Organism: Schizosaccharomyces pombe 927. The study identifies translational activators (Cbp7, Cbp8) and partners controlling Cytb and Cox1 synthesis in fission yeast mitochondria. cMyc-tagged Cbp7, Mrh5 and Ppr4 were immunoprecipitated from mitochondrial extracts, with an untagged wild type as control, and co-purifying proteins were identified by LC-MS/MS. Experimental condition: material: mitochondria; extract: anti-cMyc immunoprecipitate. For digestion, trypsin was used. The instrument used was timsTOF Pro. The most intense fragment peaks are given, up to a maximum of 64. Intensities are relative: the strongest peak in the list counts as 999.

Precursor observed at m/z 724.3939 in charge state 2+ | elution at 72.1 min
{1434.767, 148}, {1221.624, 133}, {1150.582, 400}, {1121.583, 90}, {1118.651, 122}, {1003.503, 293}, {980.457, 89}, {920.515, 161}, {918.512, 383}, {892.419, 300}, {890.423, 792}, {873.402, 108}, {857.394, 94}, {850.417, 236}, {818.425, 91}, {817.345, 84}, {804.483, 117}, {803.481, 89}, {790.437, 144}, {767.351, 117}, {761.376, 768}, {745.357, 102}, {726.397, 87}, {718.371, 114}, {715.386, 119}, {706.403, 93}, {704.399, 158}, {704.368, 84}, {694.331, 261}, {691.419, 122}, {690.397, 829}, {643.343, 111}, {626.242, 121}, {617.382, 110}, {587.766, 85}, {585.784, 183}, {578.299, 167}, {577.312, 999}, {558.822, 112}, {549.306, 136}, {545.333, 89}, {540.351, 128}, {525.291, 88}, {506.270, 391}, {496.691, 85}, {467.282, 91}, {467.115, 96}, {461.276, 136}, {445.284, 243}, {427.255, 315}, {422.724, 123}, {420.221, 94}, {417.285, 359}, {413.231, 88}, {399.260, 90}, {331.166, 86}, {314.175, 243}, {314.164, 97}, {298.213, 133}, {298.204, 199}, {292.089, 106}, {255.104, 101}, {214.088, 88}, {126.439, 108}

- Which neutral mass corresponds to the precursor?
  (m/z − 1.00728) × 2 = 1446.773 Da.

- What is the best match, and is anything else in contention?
  LIAFLEGENTNVK
Conf.: very high
Also possible: none

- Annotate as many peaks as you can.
  y(4) 461.276, y(6) 704.368, y(7) 761.376, y(8) 890.423, y(9) 1003.503, y(10) 1150.582, y(11) 1221.624, b(3) 298.213, b(4) 445.284, y(8)-NH3 873.402, b(5)-H2O 540.351, prec-H2O++ 715.386